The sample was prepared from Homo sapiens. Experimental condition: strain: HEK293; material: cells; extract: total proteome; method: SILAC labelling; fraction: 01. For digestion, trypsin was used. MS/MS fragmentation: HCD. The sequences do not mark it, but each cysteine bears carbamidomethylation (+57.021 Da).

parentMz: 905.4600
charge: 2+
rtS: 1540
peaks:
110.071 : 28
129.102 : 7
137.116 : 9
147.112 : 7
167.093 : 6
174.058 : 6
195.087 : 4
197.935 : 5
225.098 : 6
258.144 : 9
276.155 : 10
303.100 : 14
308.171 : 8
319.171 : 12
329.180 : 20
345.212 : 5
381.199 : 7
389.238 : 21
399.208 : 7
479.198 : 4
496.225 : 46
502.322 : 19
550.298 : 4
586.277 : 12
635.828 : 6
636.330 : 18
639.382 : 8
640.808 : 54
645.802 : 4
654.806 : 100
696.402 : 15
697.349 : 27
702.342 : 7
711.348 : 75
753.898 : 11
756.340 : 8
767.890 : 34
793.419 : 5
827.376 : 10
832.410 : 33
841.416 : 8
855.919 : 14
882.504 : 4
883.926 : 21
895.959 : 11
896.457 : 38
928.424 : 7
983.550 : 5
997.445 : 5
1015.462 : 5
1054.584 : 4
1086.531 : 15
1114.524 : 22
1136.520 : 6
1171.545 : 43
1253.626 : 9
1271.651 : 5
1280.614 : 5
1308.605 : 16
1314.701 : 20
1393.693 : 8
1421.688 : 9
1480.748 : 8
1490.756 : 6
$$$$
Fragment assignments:
110.071	imm(H)
129.102	y1-H2O
147.112	y1
167.093	GH-CO internal
195.087	GH internal
225.098	b2
258.144	y2-H2O
276.155	y2
308.171	GHL internal
381.199	b3
389.238	y3
479.198	b4-NH3
496.225	b4
502.322	y4
586.277	b11(2+)
639.382	y5
645.802	b12-H2O(2+)
654.806	b12(2+)
696.402	y6
702.342	b13-H2O(2+)
711.348	b13(2+)
756.340	b6
767.890	b14(2+)
793.419	y14(2+)
827.376	b7
832.410	b15(2+)
882.504	y8
896.457	prec-H2O(2+)
928.424	b8
983.550	y9
997.445	b9-H2O
1015.462	b9
1054.584	y10
1086.531	a10
1114.524	b10
1171.545	b11
1280.614	a12
1308.605	b12
1314.701	y12
1393.693	a13
1421.688	b13
Matches: {"SHRDPYATSVGHLIEK": "99%"}
Mods: none
Elemental formula: C79H124N24O25
Calculated mass: 1808.9169 Da
Mass error: -6.3 ppm
Share of listed intensity explained: 71%
Bond coverage: 13 of 15
Source protein: TOM1-like protein 1 (TOM1L1, O75674)
Protein positions: 6-21
Measured neutral mass: 1808.905 Da
Residues the ladder does not order: S1-H2, P5-Y6